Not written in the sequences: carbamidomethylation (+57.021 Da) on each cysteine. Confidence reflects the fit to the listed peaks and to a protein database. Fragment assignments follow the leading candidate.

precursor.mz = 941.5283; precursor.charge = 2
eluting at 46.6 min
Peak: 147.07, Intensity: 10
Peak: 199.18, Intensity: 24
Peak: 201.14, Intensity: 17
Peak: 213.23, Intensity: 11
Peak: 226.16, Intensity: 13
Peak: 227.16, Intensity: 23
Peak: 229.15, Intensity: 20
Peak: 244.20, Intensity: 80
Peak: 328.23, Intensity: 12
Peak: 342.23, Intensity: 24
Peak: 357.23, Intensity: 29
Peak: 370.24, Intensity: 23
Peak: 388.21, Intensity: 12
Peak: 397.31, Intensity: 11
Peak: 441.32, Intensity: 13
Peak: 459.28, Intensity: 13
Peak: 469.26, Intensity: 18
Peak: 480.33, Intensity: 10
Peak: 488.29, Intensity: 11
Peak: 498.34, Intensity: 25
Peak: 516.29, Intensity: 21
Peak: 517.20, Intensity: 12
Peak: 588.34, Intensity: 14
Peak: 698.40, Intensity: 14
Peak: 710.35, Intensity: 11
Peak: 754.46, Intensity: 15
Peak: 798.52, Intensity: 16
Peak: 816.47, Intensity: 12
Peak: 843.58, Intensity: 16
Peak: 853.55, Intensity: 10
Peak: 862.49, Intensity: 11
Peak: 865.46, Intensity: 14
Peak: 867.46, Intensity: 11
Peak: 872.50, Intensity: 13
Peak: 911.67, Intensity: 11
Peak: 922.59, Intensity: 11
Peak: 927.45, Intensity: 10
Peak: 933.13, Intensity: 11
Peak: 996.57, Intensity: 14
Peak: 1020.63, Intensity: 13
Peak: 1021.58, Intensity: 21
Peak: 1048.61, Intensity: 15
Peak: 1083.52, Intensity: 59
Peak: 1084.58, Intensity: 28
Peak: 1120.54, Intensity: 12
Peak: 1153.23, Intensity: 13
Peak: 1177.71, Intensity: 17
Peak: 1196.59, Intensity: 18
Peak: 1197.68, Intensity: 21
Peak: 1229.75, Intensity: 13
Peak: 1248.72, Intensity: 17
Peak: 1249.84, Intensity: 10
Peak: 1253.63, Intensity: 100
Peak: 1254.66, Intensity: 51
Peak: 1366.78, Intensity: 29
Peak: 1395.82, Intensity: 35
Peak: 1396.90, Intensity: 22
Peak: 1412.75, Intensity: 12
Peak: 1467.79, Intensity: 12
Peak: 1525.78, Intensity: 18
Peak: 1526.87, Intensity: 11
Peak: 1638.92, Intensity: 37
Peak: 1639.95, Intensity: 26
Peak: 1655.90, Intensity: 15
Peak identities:
y1 +K: 147.07
y2 +P: 244.20
y3 +L: 357.23
y7: 798.52
y8 +L: 911.67
y9 +H: 1048.61
y10 +E: 1177.71
y11 +A: 1248.72
y12 +F: 1395.82
y15++ +QTV: 862.49
b4: 388.21
b10: 1084.58
b11 +L: 1197.68
b13 +TN: 1412.75
b14 +I: 1525.78
b15 +L: 1638.92
y2-H2O: 226.16
y2-NH3: 227.16
b4-H2O: 370.24
b5-H2O: 469.26
b8-H2O: 816.47
a5: 459.28
y11 isotope: 1249.84
y12 isotope: 1396.90
b14 isotope: 1526.87
b15 isotope: 1639.95
Putative peptide: TGQTVFAEHLLTNILPK
Estimated confidence: 0.99
Molecular formula: C86H140N22O25
Theoretical neutral mass: 1881.0360 Da
Mass error: +3.2 ppm
Bonds covered: 13 of 16
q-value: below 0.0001
From protein: Regulatory protein ArsR (Nmar_1628, A9A646)
Observed mass: 1881.042 Da
Residues whose order the peaks leave open: T1-G2, Q3-T4, T12-N13

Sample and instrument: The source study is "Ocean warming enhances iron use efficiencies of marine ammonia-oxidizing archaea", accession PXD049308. Sample organism: Nitrosopumilus maritimus SCM1. Conditions of this sample: strain: SCM1; material: whole cells; medium: trace metal clean medium with 1 mM ammonia. Enzymatic digestion was performed using trypsin. Note that the instrument was Orbitrap Fusion. MS2 resolution: low (0.5 m/z tolerance).